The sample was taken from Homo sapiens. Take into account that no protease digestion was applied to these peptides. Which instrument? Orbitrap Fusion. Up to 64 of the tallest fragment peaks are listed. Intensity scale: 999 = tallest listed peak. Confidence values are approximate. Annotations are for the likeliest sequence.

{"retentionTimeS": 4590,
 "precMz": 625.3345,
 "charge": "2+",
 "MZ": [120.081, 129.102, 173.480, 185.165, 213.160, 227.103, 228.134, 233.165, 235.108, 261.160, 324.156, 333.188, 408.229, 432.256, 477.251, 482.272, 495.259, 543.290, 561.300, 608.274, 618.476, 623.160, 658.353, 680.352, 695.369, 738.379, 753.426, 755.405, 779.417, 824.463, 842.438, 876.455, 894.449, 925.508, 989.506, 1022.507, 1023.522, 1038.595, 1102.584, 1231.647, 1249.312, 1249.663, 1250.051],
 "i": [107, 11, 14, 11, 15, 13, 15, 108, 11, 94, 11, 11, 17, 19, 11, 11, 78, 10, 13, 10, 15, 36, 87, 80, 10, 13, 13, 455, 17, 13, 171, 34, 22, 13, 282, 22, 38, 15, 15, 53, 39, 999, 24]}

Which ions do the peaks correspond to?
y3 (333.188), y4 (432.256), y5 (561.300), y6 (658.353), y7 (755.405), y8 (842.438), y9 (989.506), y10 (1102.584), b2 (261.160), b3 (408.229), b4 (495.259), y5-H2O (543.290), y7-NH3 (738.379), b4-H2O (477.251), a2 (233.165), p (1249.663), internal-PE (227.103), internal-FS (235.108), internal-PPE (324.156), Imm-F (120.081)

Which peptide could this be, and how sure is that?
FLFSPPEVTGR
Match confidence: secure, 99%